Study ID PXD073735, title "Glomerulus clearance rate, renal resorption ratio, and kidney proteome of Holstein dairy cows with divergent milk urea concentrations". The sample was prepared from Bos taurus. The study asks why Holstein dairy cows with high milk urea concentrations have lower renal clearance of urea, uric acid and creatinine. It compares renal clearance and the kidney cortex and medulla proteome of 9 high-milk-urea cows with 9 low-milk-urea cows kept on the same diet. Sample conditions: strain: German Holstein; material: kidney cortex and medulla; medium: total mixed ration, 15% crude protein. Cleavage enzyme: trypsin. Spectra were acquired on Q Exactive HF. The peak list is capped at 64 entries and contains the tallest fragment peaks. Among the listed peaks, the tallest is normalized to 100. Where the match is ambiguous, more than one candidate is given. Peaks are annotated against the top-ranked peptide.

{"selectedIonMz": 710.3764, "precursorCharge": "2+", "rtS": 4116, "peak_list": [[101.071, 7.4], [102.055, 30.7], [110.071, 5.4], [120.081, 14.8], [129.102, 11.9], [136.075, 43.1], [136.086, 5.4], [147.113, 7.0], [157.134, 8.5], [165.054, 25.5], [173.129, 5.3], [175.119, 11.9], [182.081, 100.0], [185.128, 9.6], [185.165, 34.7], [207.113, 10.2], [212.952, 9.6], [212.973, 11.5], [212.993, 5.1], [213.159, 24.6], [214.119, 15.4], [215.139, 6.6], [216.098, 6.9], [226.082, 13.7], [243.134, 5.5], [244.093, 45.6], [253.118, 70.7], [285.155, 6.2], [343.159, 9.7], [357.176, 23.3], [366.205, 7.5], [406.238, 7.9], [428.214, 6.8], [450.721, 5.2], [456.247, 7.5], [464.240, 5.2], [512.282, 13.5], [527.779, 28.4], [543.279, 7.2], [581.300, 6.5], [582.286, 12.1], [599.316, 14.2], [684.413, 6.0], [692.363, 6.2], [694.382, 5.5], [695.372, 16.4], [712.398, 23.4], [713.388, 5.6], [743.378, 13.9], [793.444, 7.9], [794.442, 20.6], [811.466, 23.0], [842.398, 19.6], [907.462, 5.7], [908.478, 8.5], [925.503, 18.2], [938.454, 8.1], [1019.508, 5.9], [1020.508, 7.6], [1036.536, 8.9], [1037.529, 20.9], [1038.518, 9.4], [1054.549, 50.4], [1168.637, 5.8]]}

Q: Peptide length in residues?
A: Peptide length = 13 residues.

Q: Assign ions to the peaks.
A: y1 +Y (182.081); y2 +A (253.118); y3 +L (366.205); y8 (908.478); y9 +Q (1036.536); b2 +VI (213.159); b5 +GNQ (512.282); b6 +S (599.316); b7 +L (712.398); b8 +V (811.466); b9 +N (925.503); b10 +E (1054.549); y9-NH3 (1019.508); b6-H2O (581.300); b6-NH3 (582.286); b7-H2O (694.382); b7-NH3 (695.372); b8-H2O (793.444); b8-NH3 (794.442); b10-NH3 (1037.529); a2 (185.165); int(LA-CO) (157.134); int(LA) (185.128); int(VN) (214.119); int(EL-CO) (215.139); int(QS) (216.098); int(NE-H2O) (226.082); int(EL) (243.134); int(NE) (244.093); int(IGN) (285.155); int(VNE) (343.159); int(NEL) (357.176); int(NELA) (428.214); int(LVNE) (456.247); Q immonium (101.071); E immonium (102.055); Y immonium (136.075)

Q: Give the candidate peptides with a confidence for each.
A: VIGNQSLVNELAY
Match confidence: very high, 99%

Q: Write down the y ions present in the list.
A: y1, y2, y3, y8 and y9.

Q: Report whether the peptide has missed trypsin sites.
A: The peptide contains none.

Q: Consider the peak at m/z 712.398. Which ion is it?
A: That peak, m/z 712.398, is b7: the first 7 residues (VIGNQSL), charge 1+.